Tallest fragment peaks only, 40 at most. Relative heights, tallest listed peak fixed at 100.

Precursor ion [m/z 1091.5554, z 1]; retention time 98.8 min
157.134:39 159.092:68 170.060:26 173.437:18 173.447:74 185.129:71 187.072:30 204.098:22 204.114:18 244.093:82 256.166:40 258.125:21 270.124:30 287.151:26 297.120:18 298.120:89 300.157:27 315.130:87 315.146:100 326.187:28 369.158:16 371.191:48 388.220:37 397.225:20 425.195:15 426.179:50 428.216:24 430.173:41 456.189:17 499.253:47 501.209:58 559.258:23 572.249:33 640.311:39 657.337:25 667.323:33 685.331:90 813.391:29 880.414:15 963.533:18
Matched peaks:
185.13,b2 +AL
256.17,b3 +A
371.19,b4 +D
499.25,b5 +Q
685.33,b6 +W
813.39,b7 +Q
667.32,b6-H2O
157.13,a2
657.34,a6
300.16,internal-LAD
315.13,internal-ADQ
428.22,internal-LADQ
430.17,internal-DQW
501.21,internal-ADQW
159.09,imm W
First choice: ALADQWQFL 99%
Modifications: none
Molecular formula: C52H74N12O14
Calculated mass: 1090.5447 Da
Cleavages seen: 6 of 8
Source protein: Spectrin alpha chain, non-erythrocytic 1 (SPTAN1, Q13813)
Protein positions: 1635-1643
Order taken from the database: A1-L2, F8-L9

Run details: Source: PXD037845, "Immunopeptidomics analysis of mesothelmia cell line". Organism of origin: Homo sapiens. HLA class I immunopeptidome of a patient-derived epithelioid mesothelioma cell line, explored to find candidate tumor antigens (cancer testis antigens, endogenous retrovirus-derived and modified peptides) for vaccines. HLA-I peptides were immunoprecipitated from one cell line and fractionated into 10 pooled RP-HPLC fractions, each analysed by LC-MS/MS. Was there a digestion step? No, the peptides were measured without protease treatment. Instrument of acquisition: Orbitrap Fusion.